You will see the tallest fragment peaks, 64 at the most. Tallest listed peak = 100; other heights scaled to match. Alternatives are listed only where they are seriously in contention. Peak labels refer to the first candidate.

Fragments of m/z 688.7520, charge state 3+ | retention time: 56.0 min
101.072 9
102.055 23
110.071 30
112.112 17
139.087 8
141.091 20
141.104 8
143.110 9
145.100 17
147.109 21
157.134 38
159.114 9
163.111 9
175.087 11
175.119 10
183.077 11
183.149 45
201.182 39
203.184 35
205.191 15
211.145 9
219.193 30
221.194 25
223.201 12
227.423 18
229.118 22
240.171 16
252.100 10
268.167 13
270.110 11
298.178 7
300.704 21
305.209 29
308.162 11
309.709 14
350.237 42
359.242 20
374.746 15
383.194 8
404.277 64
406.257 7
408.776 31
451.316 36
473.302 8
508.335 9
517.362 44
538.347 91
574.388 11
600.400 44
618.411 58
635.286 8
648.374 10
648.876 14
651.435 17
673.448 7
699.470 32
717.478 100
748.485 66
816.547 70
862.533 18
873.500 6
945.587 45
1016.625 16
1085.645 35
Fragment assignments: 451.316 y1 +K[iTRAQ8plex], 538.347 y2 +S, 651.435 y3 +I, 748.485 y4 +P, 374.746 y4^2, 862.533 y5 +N, 404.277 b1 +[iTRAQ8plex]-V, 517.362 b2 +L, 618.411 b3 +T, 717.478 b4 +V, 816.547 b5 +V, 945.587 b6 +E, 1016.625 b7 +A, 600.400 b3-H2O, 699.470 b4-H2O, 1085.645 b8-H2O, 183.149 int(PI-CO), 211.145 int(PI), 229.118 int(VE), 298.178 int(PIS), 102.055 immonium E
Best hit: [iTRAQ8plex]-VLTVVEASVNPISK[iTRAQ8plex] (confidence 0.99)
Calculated monoisotopic mass: 2063.2452 Da
Precursor mass error: -5.3 ppm
Bonds covered: 12 of 13
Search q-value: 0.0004
Source protein: Erbin (ERBIN, A0A452EL85)
Protein positions: 116-129
Organism: Capra hircus
Observed mass: 2063.234 Da

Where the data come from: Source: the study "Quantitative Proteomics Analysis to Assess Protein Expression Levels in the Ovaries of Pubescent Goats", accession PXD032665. Species of origin: Capra hircus. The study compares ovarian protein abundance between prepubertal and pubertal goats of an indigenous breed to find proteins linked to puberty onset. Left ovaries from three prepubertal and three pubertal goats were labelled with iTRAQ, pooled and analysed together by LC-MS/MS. Sample details: strain: Anhui white goat; material: ovary; itraq mix: prepubertal and pubertal ovaries. Proteins were cut into peptides with trypsin. The instrument in this experiment was Q Exactive HF.